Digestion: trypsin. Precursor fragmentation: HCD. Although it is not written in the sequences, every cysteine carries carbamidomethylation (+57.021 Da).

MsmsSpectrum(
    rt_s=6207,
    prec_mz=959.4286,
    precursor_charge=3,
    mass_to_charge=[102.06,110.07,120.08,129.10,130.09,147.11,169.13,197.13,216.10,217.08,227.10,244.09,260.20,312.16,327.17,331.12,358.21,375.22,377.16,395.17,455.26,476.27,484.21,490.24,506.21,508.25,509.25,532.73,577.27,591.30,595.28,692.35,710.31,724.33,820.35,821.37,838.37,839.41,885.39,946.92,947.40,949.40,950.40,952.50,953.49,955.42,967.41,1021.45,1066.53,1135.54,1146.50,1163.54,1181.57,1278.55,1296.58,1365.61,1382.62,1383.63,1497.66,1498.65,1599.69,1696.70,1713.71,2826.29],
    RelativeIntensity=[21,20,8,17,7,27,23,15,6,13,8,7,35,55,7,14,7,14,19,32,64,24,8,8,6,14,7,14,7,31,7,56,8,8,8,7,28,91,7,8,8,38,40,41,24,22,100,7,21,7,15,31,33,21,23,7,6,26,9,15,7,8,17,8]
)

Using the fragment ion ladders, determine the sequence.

For precursor m/z 959.4286 and charge 3+: neutral mass 2875.264 Da.

y ions in order from the C-terminus, measured from water plus a proton (19.018):
y1 147.11: +128.09 = K
y2 260.20: +113.09 = L/I
y3 375.22: +115.02 = D
y4 476.27: +101.05 = T
y5 591.30: +115.03 = D
y6 692.35: +101.05 = T
y7 839.41: +147.06 = F
y8 952.50: +113.09 = L/I
y9 1066.53: +114.03 = N
y10 1181.57: +115.04 = perhaps D
y11 1296.58: +115.01 = D
y13 1497.66: +201.08 = a gap that could be N + S
How far from the last y ion to MH+? 1378.61 = a stretch that the mass alone does not identify

We read the b series from the N-terminus, starting from a proton (1.007):
b? 395.17: +394.16 = a stretch that the mass alone does not identify
b? 508.25: +113.08 = L/I
b? 595.28: +87.03 = S
b? 724.33: +129.05 = E
b? 838.37: +114.04 = N
b? 967.41: +129.04 = E
b? 1163.54: +196.13 = a gap that could be P + V
b? 1278.55: +115.01 = D

From b 1278.55, y 1497.66 and the neutral mass: 101.07 = T

Result: <gap 394.16>LSENE<gap 196.13>DT<gap 201.08>D<gap 115.04>NLFTDTDLK, incomplete where a mass is shown. L is written for L/I.

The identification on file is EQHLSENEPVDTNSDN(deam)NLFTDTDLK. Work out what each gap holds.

394.16 Da is EQH, whose residues add up to 394.160.
196.13 Da is PV, whose residues add up to 196.121.
201.08 Da is NS, whose residues add up to 201.075.
115.04 Da is N(deam), whose residues add up to 115.027.
Whole peptide: calculated 2875.263 Da, measured 2875.264.

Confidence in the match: 0.85
Alternative assignments: EQHLSENEPVDTNSDNN(deam)LFTDTDLK (0.10)
Ion assignments (first sequence): 147.11 (y(1)), 260.20 (y(2)), 375.22 (y(3)), 476.27 (y(4)), 591.30 (y(5)), 692.35 (y(6)), 839.41 (y(7)), 952.50 (y(8)), 1066.53 (y(9)), 1181.57 (y(10)), 1296.58 (y(11)), 1383.63 (y(12)), 1497.66 (y(13)), 1713.71 (y(15)), 955.42 (y(17)(2+)), 395.17 (b(3)), 508.25 (b(4)), 595.28 (b(5)), 724.33 (b(6)), 838.37 (b(7)), 967.41 (b(8)), 484.21 (b(8)(2+)), 532.73 (b(9)(2+)), 1163.54 (b(10)), 1278.55 (b(11)), 1365.61 (b(24)(2+)), 129.10 (y(1)-H2O), 130.09 (y(1)-NH3), 1696.70 (y(15)-NH3), 946.92 (y(17)-NH3(2+)), 377.16 (b(3)-H2O), 490.24 (b(4)-H2O), 577.27 (b(5)-H2O), 820.35 (b(7)-H2O), 949.40 (b(8)-H2O), 950.40 (b(8)-NH3), 1146.50 (b(10)-NH3), 102.06 (a(1)), 1135.54 (a(10)), 169.13 (int. PV-CO), 197.13 (int. PV), 216.10 (int. TN), 217.08 (int. SE), 227.10 (int. EP), 244.09 (int. EN), 312.16 (int. PVD), 331.12 (int. SEN), 110.07 (imm(H)), 120.08 (imm(F))